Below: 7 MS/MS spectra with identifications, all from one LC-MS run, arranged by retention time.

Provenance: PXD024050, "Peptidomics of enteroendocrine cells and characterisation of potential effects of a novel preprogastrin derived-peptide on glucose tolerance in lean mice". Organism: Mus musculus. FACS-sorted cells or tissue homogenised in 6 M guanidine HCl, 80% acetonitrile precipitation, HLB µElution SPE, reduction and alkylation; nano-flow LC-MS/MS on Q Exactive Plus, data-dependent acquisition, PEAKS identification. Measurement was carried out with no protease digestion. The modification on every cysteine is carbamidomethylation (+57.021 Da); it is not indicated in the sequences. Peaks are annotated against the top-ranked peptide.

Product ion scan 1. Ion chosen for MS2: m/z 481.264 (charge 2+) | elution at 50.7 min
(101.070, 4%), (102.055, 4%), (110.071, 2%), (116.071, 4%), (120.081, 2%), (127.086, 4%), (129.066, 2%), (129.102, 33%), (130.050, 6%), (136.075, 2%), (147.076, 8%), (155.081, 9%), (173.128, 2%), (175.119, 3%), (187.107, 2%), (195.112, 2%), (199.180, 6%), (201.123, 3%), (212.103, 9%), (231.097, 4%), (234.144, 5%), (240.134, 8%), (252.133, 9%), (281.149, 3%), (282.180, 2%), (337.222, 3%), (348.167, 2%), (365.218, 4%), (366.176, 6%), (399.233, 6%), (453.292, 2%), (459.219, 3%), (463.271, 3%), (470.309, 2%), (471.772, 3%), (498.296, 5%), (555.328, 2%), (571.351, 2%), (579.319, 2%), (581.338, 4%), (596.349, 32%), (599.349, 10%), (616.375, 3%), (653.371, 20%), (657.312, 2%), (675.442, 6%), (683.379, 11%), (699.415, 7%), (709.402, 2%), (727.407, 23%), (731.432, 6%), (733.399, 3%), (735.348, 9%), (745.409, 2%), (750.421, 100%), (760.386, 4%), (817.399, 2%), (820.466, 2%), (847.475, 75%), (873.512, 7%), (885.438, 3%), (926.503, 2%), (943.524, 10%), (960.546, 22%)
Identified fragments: 175.12 is y1+ | 596.35 is y5+ | 653.37 is y6+ | 750.42 is y7+ | 847.48 is y8+ | 212.10 is b3+ | 366.18 is b5+ | 579.32 is y5-NH3+ | 733.40 is y7-NH3+ | 348.17 is b5-H2O+ | 127.09 is int. GP-CO | 155.08 is int. GP | 195.11 is int. PP | 252.13 is int. GPP | 365.22 is int. GPPI
Putative peptide: GGPPGPPINR
Assignment confidence: probable, 95%
Modifications: none
Formula: C42H68N14O12
Observed mass: 960.513 Da
Order not shown by the fragments: P6-N9

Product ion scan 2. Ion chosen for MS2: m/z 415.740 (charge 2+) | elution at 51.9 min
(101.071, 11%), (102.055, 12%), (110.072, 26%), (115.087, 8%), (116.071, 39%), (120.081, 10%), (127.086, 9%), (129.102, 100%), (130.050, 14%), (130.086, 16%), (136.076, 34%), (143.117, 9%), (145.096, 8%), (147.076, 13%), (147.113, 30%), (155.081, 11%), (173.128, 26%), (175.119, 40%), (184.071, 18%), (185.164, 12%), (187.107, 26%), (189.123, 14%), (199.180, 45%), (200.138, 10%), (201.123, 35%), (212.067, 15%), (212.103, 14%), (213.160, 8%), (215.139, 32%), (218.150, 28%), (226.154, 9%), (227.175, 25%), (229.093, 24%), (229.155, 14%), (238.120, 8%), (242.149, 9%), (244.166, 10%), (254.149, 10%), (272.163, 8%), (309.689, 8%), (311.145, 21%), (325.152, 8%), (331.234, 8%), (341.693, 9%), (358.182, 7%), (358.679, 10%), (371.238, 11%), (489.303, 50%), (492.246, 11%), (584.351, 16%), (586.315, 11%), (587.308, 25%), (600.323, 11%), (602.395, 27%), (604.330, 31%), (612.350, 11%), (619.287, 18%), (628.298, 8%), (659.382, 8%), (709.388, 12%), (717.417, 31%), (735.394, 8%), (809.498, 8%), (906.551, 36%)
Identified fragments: 147.11 is y1+ | 218.15 is y2+ | 331.23 is y3+ | 489.30 is y5+ | 229.09 is b2+ | 129.10 is y1-H2O+ | 130.09 is y1-NH3+ | 200.14 is y2-H2O+ | 201.12 is y2-NH3+ | 212.07 is b2-NH3+ | 325.15 is b3-NH3+ | 254.15 is int. LGT-H2O | 272.16 is int. LGT
Putative peptide: NNLGTIAK
Assignment confidence: probable, 95%
Modifications: none
Formula: C35H63N11O12
Observed mass: 829.465 Da
Order not shown by the fragments: G4-T5

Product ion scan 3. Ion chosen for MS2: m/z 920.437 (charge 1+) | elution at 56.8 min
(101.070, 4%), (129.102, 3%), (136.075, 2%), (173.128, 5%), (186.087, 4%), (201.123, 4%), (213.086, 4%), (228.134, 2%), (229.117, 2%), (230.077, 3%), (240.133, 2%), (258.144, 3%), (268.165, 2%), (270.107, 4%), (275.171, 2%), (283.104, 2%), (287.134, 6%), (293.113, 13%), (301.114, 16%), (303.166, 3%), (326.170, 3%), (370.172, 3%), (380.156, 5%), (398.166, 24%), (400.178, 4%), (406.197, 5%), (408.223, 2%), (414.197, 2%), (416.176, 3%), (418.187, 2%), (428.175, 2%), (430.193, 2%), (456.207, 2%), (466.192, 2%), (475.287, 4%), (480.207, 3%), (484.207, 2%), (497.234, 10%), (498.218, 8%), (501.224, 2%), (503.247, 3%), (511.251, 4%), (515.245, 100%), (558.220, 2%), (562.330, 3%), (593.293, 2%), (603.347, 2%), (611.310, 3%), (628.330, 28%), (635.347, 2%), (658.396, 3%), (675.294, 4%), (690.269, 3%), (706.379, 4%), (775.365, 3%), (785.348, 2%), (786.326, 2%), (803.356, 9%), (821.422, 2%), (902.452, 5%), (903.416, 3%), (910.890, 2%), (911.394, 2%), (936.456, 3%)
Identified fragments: 303.17 is y3+ | 515.25 is y5+ | 628.33 is y6+ | 293.11 is b2+ | 406.20 is b3+ | 503.25 is b4+ | 675.29 is b6+ | 803.36 is b7+ | 228.13 is y2-H2O+ | 400.18 is y4-H2O+ | 497.23 is y5-H2O+ | 498.22 is y5-NH3+ | 785.35 is b7-H2O+ | 786.33 is b7-NH3+ | 775.37 is a7+ | 903.42 is precursor-NH3+ | 186.09 is int. GQ | 213.09 is int. PD | 270.11 is int. PDG | 301.11 is int. DGQ | 326.17 is int. LPD | 398.17 is int. PDGQ | 101.07 is imm(Q) | 136.08 is imm(Y)
Putative peptide: YELPDGQV
Assignment confidence: probable, 95%
Modifications: none
Formula: C41H61N9O15
Observed mass: 919.430 Da
Order not shown by the fragments: Y1-E2
Probably co-isolated: SLNDALDSSNSMQTVQK (2+), giving 201.12 is b2+ | 275.17 is y2+ | 430.19 is b4+ | 475.29 is y4+ | 603.35 is y5+ | 821.42 is y7+

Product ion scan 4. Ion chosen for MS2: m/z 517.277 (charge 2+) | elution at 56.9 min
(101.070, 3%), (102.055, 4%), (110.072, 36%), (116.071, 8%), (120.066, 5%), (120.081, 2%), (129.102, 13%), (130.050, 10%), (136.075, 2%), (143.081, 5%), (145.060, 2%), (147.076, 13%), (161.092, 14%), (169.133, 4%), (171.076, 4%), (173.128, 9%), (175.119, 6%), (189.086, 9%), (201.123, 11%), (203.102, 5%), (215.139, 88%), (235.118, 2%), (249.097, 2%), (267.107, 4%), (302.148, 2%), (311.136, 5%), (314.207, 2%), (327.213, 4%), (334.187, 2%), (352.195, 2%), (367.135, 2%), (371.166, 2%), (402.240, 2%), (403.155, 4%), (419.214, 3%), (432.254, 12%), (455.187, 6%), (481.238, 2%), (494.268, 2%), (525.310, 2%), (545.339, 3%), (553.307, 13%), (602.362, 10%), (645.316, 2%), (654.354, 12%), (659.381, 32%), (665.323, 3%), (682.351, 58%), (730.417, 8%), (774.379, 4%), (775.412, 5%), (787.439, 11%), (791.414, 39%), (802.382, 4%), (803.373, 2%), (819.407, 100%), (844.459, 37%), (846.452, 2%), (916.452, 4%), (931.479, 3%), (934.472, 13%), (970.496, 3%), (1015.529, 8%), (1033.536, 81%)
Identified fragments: 215.14 is y2+ | 352.20 is y3+ | 481.24 is y4+ | 327.21 is b3+ | 553.31 is b5+ | 682.35 is b6+ | 819.41 is b7+ | 916.45 is b8+ | 334.19 is y3-H2O+ | 665.32 is b6-NH3+ | 802.38 is b7-NH3+ | 525.31 is a5+ | 654.35 is a6+ | 791.41 is a7+ | 1033.54 is precursor+ | 235.12 is int. HP | 249.10 is int. EH-H2O | 267.11 is int. EH | 102.06 is imm(E) | 110.07 is imm(H)
Putative peptide: RVAPEEHPV
Assignment confidence: probable, 90%
Modifications: none
Formula: C45H72N14O14
Observed mass: 1032.539 Da
Order not shown by the fragments: R1-A3, P4-E5
Probably co-isolated: TSGGAGGLGSLR (2+), giving 175.12 is y1+ | 189.09 is b2+ | 432.25 is y4+ | 545.34 is y5+ | 602.36 is y6+ | 659.38 is y7+ | 730.42 is y8+ | 787.44 is y9+ | 844.46 is y10+

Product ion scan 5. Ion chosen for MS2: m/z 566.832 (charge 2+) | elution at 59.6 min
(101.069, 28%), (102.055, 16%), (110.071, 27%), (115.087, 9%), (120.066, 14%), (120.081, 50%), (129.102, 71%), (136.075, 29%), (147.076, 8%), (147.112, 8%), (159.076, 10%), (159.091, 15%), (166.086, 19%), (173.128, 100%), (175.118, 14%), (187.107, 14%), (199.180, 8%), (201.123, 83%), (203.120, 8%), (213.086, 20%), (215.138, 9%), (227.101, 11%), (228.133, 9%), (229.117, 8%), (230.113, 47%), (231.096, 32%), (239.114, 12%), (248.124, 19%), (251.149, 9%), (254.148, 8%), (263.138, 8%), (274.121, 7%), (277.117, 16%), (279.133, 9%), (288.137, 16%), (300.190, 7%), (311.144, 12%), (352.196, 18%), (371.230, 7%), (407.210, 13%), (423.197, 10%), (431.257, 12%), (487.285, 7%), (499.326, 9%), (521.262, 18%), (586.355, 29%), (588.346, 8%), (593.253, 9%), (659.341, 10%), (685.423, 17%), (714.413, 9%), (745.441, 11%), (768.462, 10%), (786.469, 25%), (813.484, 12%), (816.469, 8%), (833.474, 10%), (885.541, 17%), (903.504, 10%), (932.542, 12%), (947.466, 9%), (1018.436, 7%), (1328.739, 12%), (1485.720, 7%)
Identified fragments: 120.07 is y1+ | 248.12 is y2+ | 833.47 is y8+ | 932.54 is y9+ | 201.12 is b2+ | 300.19 is b3+ | 786.47 is b8+ | 885.54 is b9+ | 102.06 is y1-H2O+ | 230.11 is y2-H2O+ | 231.10 is y2-NH3+ | 768.46 is b8-H2O+ | 173.13 is a2+ | 371.23 is int. GTLV
Putative peptide: SLVSKGTLVQT
Assignment confidence: probable, 90%
Modifications: none
Formula: C49H89N13O17
Observed mass: 1131.649 Da
Order not shown by the fragments: S1-L2, S4-L8

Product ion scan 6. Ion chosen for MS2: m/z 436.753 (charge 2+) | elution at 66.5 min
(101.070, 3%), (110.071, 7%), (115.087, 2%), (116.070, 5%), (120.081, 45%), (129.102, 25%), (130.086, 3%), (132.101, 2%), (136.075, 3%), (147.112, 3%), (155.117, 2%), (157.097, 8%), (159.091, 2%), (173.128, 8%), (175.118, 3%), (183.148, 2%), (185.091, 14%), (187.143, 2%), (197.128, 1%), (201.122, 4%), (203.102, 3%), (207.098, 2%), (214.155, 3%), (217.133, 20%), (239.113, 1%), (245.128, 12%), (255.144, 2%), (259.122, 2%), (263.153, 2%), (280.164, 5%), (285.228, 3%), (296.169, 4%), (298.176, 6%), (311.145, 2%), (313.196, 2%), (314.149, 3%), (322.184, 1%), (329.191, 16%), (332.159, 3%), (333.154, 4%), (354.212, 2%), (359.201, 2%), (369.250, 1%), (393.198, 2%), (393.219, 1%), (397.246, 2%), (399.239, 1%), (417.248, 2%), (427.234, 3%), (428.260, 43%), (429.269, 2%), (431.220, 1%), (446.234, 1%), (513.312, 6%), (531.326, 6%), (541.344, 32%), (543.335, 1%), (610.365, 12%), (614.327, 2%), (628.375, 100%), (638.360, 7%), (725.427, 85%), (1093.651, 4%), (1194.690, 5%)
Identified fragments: 116.07 is y1+ | 329.19 is y3+ | 428.26 is y4+ | 541.34 is y5+ | 628.38 is y6+ | 725.43 is y7+ | 245.13 is b2+ | 332.16 is b3+ | 255.14 is y2-NH3+ | 610.37 is y6-H2O+ | 354.21 is y7-H2O++ | 314.15 is b3-H2O+ | 427.23 is b4-H2O+ | 217.13 is a2+ | 129.10 is int. VG-CO | 157.10 is int. VG | 173.13 is int. SI-CO | 185.09 is int. PS | 201.12 is int. SI | 280.16 is int. PSI-H2O | 298.18 is int. PSI | 313.20 is int. VGR | 120.08 is imm(F)
Putative peptide: FPSIVGRP
Assignment confidence: probable, 95%
Modifications: none
Formula: C41H65N11O10
Observed mass: 871.491 Da
Order not shown by the fragments: G6-R7

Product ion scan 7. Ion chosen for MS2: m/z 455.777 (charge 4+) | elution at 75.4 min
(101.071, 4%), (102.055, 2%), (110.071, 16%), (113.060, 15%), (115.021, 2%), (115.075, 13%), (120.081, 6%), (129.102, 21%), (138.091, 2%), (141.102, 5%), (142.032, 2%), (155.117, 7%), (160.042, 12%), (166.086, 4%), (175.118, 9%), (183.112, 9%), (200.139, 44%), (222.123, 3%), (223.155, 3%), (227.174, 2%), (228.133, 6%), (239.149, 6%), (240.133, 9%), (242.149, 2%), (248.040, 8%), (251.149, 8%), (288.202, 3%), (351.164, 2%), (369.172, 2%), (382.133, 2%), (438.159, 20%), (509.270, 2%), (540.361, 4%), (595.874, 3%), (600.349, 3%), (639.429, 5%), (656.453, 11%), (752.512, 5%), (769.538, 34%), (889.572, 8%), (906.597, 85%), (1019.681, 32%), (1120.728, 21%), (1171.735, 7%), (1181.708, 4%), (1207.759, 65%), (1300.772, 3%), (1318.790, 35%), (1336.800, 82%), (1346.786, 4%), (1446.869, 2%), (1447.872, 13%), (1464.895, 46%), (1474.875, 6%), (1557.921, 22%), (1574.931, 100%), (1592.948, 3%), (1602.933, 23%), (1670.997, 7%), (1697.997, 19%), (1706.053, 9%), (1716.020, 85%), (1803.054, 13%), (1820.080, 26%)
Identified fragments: 175.12 is y1+ | 288.20 is y2+ | 656.45 is y5+ | 769.54 is y6+ | 906.60 is y7+ | 1019.68 is y8+ | 1120.73 is y9+ | 1207.76 is y10+ | 1336.80 is y11+ | 1464.90 is y12+ | 1592.95 is y13+ | 228.13 is b2+ | 540.36 is y4-NH3+ | 639.43 is y5-NH3+ | 752.51 is y6-NH3+ | 889.57 is y7-NH3+ | 595.87 is y10-NH3++ | 1318.79 is y11-H2O+ | 1447.87 is y12-NH3+ | 1574.93 is y13-H2O+ | 200.14 is a2+ | 1820.08 is precursor+ | 223.16 is int. LH-CO | 242.15 is int. IQ | 251.15 is int. LH | 101.07 is imm(Q) | 102.06 is imm(E) | 110.07 is imm(H)
Putative peptide: NIQKESTLHLVLRLR
Assignment confidence: confident, 99%
Modifications: none
Formula: C80H142N26O22
Observed mass: 1819.079 Da
Order not shown by the fragments: N1-I2, V11-R13